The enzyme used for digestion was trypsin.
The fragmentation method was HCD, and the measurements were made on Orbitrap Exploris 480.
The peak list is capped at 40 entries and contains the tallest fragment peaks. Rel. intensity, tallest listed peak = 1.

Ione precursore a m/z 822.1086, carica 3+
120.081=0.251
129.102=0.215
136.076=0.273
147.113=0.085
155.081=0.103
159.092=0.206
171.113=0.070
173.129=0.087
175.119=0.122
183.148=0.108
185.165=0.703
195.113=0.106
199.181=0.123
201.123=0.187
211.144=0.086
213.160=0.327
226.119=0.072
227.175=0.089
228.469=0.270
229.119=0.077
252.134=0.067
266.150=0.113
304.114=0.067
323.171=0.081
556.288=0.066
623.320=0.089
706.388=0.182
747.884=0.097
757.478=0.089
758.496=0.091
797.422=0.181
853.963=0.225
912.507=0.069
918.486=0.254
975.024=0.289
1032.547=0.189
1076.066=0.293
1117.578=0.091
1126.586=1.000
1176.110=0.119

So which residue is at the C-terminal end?
R, arginine.

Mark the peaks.
175.119 y1 +R, 556.288 y4 +SFF, 747.884 y12(2+), 797.422 y13(2+) +V, 853.963 y14(2+) +I, 918.486 y15(2+) +E, 975.024 y16(2+) +L, 1032.547 y17(2+) +D, 1076.066 y18(2+) +S, 1126.586 y19(2+) +T, 1176.110 y20(2+) +V, 213.160 b2 +IV, 1117.578 y19-H2O(2+), 185.165 a2, 173.129 int(VT-CO), 199.181 int(IL-CO), 201.123 int(VT), 227.175 int(IL), 229.119 int(DL), 304.114 int(TSD), 120.081 imm F

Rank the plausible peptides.
IVTSDLEIVNILERSPESFFR
Confidence: 99%
Alternative assignments: nothing close